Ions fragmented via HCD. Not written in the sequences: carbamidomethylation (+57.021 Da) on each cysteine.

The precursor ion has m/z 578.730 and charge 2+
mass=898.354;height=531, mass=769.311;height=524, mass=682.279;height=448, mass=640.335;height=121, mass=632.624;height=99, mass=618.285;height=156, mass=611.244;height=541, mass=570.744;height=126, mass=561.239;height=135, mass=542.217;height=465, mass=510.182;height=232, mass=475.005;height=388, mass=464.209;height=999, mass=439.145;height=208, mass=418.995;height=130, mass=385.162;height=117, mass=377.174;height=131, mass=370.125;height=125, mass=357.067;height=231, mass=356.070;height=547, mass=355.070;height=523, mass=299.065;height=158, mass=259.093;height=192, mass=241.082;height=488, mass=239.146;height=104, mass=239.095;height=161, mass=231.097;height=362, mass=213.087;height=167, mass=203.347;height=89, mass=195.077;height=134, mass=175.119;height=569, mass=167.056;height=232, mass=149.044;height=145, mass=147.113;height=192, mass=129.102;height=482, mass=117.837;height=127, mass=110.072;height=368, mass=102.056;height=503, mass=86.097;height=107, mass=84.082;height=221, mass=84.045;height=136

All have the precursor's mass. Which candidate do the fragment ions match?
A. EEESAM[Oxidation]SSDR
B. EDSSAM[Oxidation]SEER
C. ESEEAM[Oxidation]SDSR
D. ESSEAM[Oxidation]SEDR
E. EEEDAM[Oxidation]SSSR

Choose A, EEESAM[Oxidation]SSDR.

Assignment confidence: 0.90
Peak labels: imm. E-H2O 84.045, a1 102.056, y1 175.119, a2 231.097, b2-H2O 241.082, b2 259.093, b3-H2O 370.125, y3 377.174, y7++ 385.162, y4 464.209, y5 611.244, y6-CH4SO 618.285, y6 682.279, y7 769.311, y8 898.354